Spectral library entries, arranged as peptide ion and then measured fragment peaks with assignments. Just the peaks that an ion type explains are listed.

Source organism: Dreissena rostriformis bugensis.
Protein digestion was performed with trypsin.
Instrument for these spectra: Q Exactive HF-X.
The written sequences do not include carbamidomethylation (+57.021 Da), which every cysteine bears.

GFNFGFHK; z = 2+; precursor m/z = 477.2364
- 110.0717/21% "imm. H"
- 120.0810/100% "imm. F"
- 129.1025/24% "y1-H2O"
- 130.0866/16% "y1-NH3"
- 147.1130/26% "y1"
- 177.1025/84% "a2"
- 205.0976/16% "b2"
- 266.1616/13% "y2-H2O"
- 284.1722/20% "y2"
- 319.1413/7% "b3"
- 342.1550/6% "internal GFH"
- 375.1928/3% "y6 2+"
- 431.2432/3% "y3"
- 488.2638/14% "y4"
- 635.3301/16% "y5"
- 732.3480/11% "y6-NH3"
- 749.3725/18% "y6"
Est. probability: 0.99

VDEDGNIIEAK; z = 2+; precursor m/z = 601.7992
- 102.0555/20% "imm. E"
- 129.1023/100% "y1-H2O"
- 130.0865/21% "y1-NH3"
- 147.1129/37% "y1"
- 187.1078/85% "a2"
- 200.1398/12% "y2-H2O"
- 201.1236/17% "y2-NH3"
- 215.1028/98% "b2"
- 218.1497/57% "y2"
- 285.1566/15% "internal GNI"
- 287.0977/22% "internal DGN"
- 329.1827/52% "y3-H2O"
- 341.2171/18% "internal NII"
- 347.1931/47% "y3"
- 360.1036/11% "internal DED"
- 400.1815/18% "internal DGNI"
- 416.1443/10% "internal EDGN"
- 460.2770/64% "y4"
- 573.3561/74% "y5"
- 743.3199/9% "b7"
- 744.4265/52% "y7"
- 859.4490/52% "y8"
- 970.4858/12% "y9-H2O"
- 988.4949/50% "y9"
- 1103.5231/57% "y10"
Est. probability: 0.99

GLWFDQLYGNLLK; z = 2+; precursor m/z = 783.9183
- 101.0711/6% "imm. Q"
- 120.0809/13% "imm. F"
- 129.1027/10% "y1-H2O"
- 130.0865/4% "y1-NH3"
- 136.0761/14% "imm. Y"
- 143.1177/11% "a2"
- 147.1128/14% "y1"
- 159.0918/100% "imm. W"
- 171.1134/4% "b2"
- 172.0716/3% "internal GN"
- 200.1391/3% "internal NL-CO"
- 214.1559/3% "internal QL-CO"
- 228.1343/4% "internal NL"
- 242.1504/3% "internal QL"
- 244.0913/4% "internal DQ"
- 260.1975/7% "y2"
- 285.1559/8% "internal GNL"
- 306.1605/10% "internal WF-CO"
- 334.1554/4% "internal WF"
- 335.1354/4% "internal YGN"
- 357.1797/21% "internal DQL"
- 373.2824/4% "y3"
- 391.1628/4% "internal FDQ"
- 448.2219/6% "internal LYGN"
- 487.3247/5% "y4"
- 544.3520/15% "y5"
- 690.3771/4% "y6-NH3"
- 707.4120/24% "y6"
- 820.4907/10% "y7"
- 931.5212/9% "y8-NH3"
- 948.5516/4% "y8"
- 1063.5825/22% "y9"
- 1210.6410/15% "y10"
Est. probability: 0.99